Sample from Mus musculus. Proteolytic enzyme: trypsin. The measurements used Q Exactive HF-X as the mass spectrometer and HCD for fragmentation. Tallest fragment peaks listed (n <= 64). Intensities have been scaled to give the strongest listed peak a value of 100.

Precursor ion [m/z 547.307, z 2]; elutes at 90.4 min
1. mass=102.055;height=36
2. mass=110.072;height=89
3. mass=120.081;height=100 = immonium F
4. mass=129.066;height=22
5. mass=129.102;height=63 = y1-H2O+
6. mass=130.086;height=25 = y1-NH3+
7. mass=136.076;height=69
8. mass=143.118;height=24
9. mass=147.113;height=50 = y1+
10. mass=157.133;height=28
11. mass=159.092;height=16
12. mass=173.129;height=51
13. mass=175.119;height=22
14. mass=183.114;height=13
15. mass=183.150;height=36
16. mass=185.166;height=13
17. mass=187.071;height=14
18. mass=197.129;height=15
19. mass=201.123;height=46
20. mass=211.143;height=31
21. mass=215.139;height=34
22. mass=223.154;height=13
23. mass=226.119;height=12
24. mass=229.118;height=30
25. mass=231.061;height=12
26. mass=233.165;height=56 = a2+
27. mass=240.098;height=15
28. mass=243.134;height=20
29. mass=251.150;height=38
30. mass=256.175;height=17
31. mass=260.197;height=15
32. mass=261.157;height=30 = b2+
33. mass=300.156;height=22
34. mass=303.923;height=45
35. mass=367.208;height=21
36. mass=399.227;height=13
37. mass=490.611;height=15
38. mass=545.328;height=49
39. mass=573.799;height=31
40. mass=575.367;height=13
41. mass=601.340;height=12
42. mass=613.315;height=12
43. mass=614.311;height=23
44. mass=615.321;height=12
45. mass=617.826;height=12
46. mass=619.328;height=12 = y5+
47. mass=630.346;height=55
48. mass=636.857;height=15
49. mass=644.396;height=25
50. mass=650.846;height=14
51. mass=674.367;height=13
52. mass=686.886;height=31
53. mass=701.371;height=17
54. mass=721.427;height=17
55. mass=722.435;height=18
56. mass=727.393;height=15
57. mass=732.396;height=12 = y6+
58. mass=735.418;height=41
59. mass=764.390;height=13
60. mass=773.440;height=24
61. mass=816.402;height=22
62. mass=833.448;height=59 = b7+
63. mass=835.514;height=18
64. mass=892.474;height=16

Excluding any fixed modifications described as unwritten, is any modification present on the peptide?
No, none.

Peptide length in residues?
The peptide is 9 residues long.

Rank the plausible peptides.
FLTLNIMNK
How sure: firm, 99%
Other contenders: none

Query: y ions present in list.
y1, y5 and y6.

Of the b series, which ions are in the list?
b2 and b7.

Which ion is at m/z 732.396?
The signal at m/z 732.396 is annotated y6+: the last 6 residues (LNIMNK), charge 1+.

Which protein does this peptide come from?
Prolyl endopeptidase-like (Prepl, Q8C167), residues 262 to 270.